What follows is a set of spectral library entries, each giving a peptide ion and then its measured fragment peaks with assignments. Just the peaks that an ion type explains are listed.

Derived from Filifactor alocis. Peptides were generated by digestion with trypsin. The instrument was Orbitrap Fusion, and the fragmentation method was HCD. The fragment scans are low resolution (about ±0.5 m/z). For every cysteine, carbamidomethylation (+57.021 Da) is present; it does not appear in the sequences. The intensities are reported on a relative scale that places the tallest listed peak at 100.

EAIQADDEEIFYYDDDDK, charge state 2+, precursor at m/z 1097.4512
147.15	8	y1
173.12	10	a2
183.03	14	b2-18
201.13	52	b2
262.07	23	y2
296.08	11	b3-18
314.16	16	b3
377.17	12	y3
424.19	18	b4-18
442.20	13	b4
492.14	21	y4
495.15	16	b5-18
513.27	11	b5
607.15	43	y5
608.21	12	y5 isotope
753.21	9	y6-17
770.17	57	y6
771.18	15	y6 isotope
783.84	9	y12^2
933.23	70	y7
934.29	34	y7 isotope
983.34	12	b9-18
1001.19	16	b9
1080.25	100	y8
1081.23	48	y8 isotope
1114.31	9	b10
1115.42	7	b10 isotope
1193.37	19	y9
1194.38	7	y9 isotope
1322.39	16	y10
1323.58	9	y10 isotope
1566.60	10	y12
1752.43	16	y14
Est. probability: 0.99

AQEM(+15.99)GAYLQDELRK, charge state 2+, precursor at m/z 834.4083
146.92	21	y1
200.15	46	b2
329.13	24	b3
416.30	23	y3
440.66	15	b8^2
604.23	42	b6
660.45	22	y5
670.26	27	y11^2
734.87	45	y12^2
761.41	16	b13^2
767.25	49	b7
788.36	55	y6
789.44	27	y6 isotope
825.56	45	p-18^2
901.38	49	y7
902.58	29	y7 isotope
1064.41	100	y8
1065.53	20	y8 isotope
1192.55	55	y10
1193.50	36	y10 isotope
1339.60	20	y11
1468.60	23	y12
Est. probability: 0.99

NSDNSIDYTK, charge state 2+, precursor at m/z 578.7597
147.00	32	y1
174.10	58	a2
184.10	14	b2-18
202.06	77	b2
248.09	44	y2
299.01	27	b3-18
317.17	15	b3
411.17	62	y3
412.05	11	y3 isotope
508.20	16	y4-18
526.23	67	y4
639.21	32	y5
726.25	60	y6
727.25	16	y6 isotope
823.29	22	y7-17
840.36	75	y7
841.32	34	y7 isotope
938.32	14	y8-17
955.44	100	y8
956.34	55	y8 isotope
1042.32	36	y9
Est. probability: 0.99

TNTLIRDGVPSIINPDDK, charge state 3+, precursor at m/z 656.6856
216.05	19	b2
262.07	19	y2
474.03	62	y4
499.82	86	y9^2
525.34	10	b5-18 or b10-18^2
571.27	11	y5-17
578.02	17	y11^2 or b11^2
588.34	30	y5
701.38	30	y6
702.23	13	y6 isotope
713.36	10	y13^2
769.98	25	y14^2
814.44	36	y7 or b7
826.32	15	y15^2
854.31	10	b8-17 or b16^2
871.34	25	b8
877.16	24	y16^2
901.38	26	y8
902.57	12	y8 isotope
970.40	100	b9
971.46	26	b9 isotope
998.50	39	y9
999.47	16	y9 isotope
1136.52	10	b11-18 or y11-18
Est. probability: 0.99

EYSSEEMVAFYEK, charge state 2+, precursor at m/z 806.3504
147.05	23	y1
258.12	24	y2-18
259.08	27	y2-17
265.03	100	a2
275.11	36	b2-18
293.04	26	b2
439.21	43	y3
449.18	13	b4-18
578.19	15	b5-18
586.26	50	y4
657.23	56	y5
658.32	11	y5 isotope
707.23	15	b6-18
756.33	47	y6
757.27	21	y6 isotope
887.32	29	y7
998.40	16	y8-18
1016.36	55	y8
1017.35	33	y8 isotope
1127.40	12	y9-18
1145.43	24	y9
1146.50	20	y9 isotope
1232.42	22	y10
1233.36	15	y10 isotope
1319.39	48	y11
Est. probability: 0.99